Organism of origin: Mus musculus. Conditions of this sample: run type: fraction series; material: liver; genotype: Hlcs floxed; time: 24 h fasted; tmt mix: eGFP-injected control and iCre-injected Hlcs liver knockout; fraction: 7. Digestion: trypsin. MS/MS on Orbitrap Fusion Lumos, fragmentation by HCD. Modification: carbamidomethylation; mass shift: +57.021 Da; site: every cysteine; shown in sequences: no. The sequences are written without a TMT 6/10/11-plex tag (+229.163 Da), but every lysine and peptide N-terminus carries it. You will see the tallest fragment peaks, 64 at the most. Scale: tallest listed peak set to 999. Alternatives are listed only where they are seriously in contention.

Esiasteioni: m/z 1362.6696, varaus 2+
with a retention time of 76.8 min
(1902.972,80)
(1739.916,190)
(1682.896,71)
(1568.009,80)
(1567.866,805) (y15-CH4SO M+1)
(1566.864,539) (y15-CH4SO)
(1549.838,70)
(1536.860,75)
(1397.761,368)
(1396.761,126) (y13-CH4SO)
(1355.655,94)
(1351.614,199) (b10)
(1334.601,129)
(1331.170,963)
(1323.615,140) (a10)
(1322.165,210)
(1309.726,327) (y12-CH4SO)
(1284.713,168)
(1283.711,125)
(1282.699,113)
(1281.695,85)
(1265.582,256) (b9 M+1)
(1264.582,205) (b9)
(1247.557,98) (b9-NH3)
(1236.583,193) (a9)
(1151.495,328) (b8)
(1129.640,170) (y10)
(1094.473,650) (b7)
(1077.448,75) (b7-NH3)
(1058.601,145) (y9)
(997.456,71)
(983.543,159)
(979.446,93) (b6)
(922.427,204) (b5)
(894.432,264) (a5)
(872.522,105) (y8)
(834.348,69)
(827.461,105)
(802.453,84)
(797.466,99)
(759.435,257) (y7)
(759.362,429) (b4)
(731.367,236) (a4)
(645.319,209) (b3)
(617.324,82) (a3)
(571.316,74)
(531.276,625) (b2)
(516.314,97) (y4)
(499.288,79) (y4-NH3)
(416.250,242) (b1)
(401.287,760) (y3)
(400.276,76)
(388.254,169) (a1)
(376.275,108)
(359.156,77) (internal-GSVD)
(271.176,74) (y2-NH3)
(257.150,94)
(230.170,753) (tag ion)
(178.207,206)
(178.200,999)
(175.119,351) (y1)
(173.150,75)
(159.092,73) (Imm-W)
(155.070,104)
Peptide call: WDNNYGDGISPM[Oxidation]AWIGSVDILR
Conf.: 99%
Mods: oxidation on M12; Chemical formula: C119[13C]4H183N30[15N]O37S; Intensity explained: 65%; Backbone bonds with an ion: 17 of 21; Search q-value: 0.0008; Source protein: Protein-glutamine gamma-glutamyltransferase 2 (Tgm2, P21981); Protein positions: 241-262; Protein's organism: Mus musculus; Neutral mass: 2723.325 Da; Order not shown by the fragments: P11-M12, G16-V18